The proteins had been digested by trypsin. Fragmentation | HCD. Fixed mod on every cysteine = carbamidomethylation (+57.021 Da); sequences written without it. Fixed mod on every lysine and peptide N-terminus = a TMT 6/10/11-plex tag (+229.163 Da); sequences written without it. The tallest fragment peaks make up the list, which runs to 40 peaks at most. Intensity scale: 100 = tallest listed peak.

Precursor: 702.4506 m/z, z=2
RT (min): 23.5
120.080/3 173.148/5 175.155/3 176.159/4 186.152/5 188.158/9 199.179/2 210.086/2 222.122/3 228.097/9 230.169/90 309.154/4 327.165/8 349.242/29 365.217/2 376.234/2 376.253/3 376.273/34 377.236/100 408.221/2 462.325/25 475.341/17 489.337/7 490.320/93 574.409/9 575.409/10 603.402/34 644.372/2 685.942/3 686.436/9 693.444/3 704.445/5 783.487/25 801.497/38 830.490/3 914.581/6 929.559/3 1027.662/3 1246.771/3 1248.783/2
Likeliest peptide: FIIP(+15.99)NVVK
Reliability: 40%
Precursor neutral mass: 1402.887 Da
Fragment assignments:
y1+ 376.273
y2+ 475.341
y3+ 574.409
y5+ 801.497
y6+ 914.581
y7+ 1027.662
b1+ 377.236
b2+ 490.320
b3+ 603.402
b5+ 830.490
b6+ 929.559
a1+ 349.242
a2+ 462.325
a3+ 575.409
precursor-H2O++ 693.444
int. P(+15.99)N 228.097
int. P(+15.99)NV 327.165
imm F 120.080
cleaved tag 230.169